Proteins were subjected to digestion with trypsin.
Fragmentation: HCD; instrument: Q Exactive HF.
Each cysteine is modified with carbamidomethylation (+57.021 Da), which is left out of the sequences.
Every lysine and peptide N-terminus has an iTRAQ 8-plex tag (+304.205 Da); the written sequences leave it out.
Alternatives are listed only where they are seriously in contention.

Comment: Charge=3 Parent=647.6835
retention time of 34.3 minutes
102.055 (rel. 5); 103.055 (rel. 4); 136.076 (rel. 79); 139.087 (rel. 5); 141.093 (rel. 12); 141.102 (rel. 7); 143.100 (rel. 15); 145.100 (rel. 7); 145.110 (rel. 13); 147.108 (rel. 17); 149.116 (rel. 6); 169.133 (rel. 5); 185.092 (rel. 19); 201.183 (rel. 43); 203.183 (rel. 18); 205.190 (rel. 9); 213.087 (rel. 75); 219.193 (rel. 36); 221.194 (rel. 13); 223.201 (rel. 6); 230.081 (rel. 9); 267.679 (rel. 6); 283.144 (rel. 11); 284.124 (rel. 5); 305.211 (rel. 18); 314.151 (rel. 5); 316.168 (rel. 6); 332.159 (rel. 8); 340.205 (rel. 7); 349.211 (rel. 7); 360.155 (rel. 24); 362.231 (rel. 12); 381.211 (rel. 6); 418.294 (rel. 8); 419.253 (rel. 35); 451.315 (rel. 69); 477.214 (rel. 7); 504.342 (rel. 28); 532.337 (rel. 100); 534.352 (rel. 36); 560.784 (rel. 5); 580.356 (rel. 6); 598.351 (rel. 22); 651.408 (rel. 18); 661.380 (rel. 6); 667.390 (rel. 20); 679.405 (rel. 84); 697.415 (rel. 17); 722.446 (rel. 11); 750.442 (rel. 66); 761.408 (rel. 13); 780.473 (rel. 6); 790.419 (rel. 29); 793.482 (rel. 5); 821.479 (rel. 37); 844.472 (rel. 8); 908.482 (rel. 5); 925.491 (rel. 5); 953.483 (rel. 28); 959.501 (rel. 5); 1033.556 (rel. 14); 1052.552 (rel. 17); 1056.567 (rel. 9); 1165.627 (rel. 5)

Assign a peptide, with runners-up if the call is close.
1. GGLFAAPDFYM[Oxidation]K: 99%

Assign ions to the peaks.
{"136.076": "imm(Y)", "185.092": "int(PD-28)", "213.087": "int(PD)", "284.124": "int(APD)", "305.211": "tag ion", "349.211": "y(3)-64^2+", "360.155": "int(PDF)", "362.231": "b(1)", "381.211": "y(3)^2+", "419.253": "b(2)", "451.315": "y(1)", "504.342": "a(3)", "532.337": "b(3)", "534.352": "y(2)-64", "560.784": "y(6)^2+", "598.351": "y(2)", "651.408": "a(4)", "679.405": "b(4)", "697.415": "y(3)-64", "722.446": "a(5)", "750.442": "b(5)", "761.408": "y(3)", "793.482": "a(6)", "821.479": "b(6)", "908.482": "y(4)", "1033.556": "b(8)", "1056.567": "y(6)-64"}

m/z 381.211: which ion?
The annotation at m/z 381.211 is y(3)^2+, which stands for the last 3 residues (YMK), charge 2+.

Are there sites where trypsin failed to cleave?
No missed sites.

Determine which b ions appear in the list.
b1, b2, b3, b4, b5, b6 and b8.